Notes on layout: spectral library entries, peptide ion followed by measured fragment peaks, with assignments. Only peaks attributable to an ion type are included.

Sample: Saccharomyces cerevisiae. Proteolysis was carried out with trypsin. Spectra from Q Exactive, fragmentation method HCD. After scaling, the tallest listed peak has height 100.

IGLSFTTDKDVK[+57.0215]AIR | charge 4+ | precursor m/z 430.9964
120.080	67	immonium F
143.117	100	a2
171.112	47	b2
175.118	33	y1
207.112	64	int(SF-CO)
235.106	16	int(SF)
240.133	14	int(GLS-H2O)
258.143	15	int(GLS)
322.214	86	y5++
359.238	52	y3
443.775	19	y7++
501.288	17	y8++
544.353	41	y4
551.811	32	y9++
602.334	42	y10++
643.423	31	y5
719.384	33	y12++
758.446	41	y6
886.541	20	y7
1001.565	24	y8
Posterior probability: 90%

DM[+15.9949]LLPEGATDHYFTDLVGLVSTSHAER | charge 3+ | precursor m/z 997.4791
136.075	3	immonium Y
175.117	8	y1
199.070	4	b2-CH4SO
263.067	93	b2
312.153	7	b3-CH4SO
348.156	8	a3
358.140	4	b3-H2O
376.150	100	b3
461.238	6	a4
489.234	14	b4
512.253	4	y4
571.231	6	int(PEGATD)
599.286	5	y5
700.331	6	y6
787.363	26	y7
886.431	19	y8
999.513	6	y9
1056.536	32	y10
1155.602	9	y11
1242.584	5	y23-H2O++
1251.591	42	y23++
1268.686	9	y12
1308.130	5	y24++
1383.705	3	y13
1484.766	5	y14
1631.831	8	y15
1794.882	4	y16
1931.960	4	y17
Posterior probability: 99%

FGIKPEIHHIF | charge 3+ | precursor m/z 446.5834
120.080	100	immonium F
166.085	9	y1
177.101	3	a2
205.096	2	b2
279.169	4	y2
388.207	4	int(IHH)
416.227	6	y3
477.242	6	int(PEIH)
510.780	3	y8++
553.285	3	y4
614.301	9	int(PEIHH)
672.366	2	b6
727.386	9	int(PEIHHI)
785.450	3	b7
892.462	12	y7
922.507	13	b8
Posterior probability: 99%

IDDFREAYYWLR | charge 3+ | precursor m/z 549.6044
120.081	14	immonium F
136.076	44	immonium Y
158.092	3	y1-NH3
159.091	14	immonium W
175.119	30	y1
201.123	14	a2
229.117	8	b2
235.108	4	int(AY)
271.176	4	y2-NH3
288.203	9	y2
457.255	3	y3-NH3
474.282	24	y3
570.286	3	y8-NH3++
637.347	17	y4
652.332	100	y9++
709.846	33	y10++
710.347	41	y10++ isotope
767.359	54	y11++
800.410	11	y5
847.394	4	b7
871.445	10	y6
1000.490	11	y7
1010.460	3	b8
Posterior probability: 99%